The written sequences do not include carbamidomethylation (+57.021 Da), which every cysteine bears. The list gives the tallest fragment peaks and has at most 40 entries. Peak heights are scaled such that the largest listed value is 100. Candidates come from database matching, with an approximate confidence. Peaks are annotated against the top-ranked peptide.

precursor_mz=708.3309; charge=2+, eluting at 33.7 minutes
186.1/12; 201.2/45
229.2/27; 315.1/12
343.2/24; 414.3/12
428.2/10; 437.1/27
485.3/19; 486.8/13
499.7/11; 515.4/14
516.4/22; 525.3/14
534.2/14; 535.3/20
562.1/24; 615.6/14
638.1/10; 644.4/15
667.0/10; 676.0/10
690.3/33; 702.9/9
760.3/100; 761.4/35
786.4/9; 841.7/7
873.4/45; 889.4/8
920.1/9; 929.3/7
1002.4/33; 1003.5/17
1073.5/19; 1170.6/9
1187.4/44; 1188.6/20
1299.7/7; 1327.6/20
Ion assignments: a2 (201.2) | b2 (229.2) | a3 (315.1) | b3 (343.2) | b4 (414.3) | y7-H2O++ (428.2) | a5 (515.4) | b5-H2O (525.3) | y4 (534.2) | y6 (760.3) | y6 isotope (761.4) | y7 (873.4) | y8 (1002.4) | y8 isotope (1003.5) | y9 (1073.5) | y10-NH3 (1170.6) | y10 (1187.4) | y10 isotope (1188.6) | y11-NH3 (1299.7)
Best candidate: VENAELPEEEEK [high]
PTMs: none
Calculated mass: 1414.6464 Da
Mass error: +0.6 ppm
Bonds covered: 6 of 11
Protein match: 26S proteasome non-ATPase regulatory subunit 1 (psmd1, F1QK93)
Location: 113-124
Observed mass: 1414.647 Da

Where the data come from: The sample analysed here came from Danio rerio. The sample: material: extracellular vesicles. The protease used was trypsin. Tandem mass spectra were obtained on LTQ Orbitrap by means of HCD fragmentation. Fragment m/z values are accurate only to about 0.5.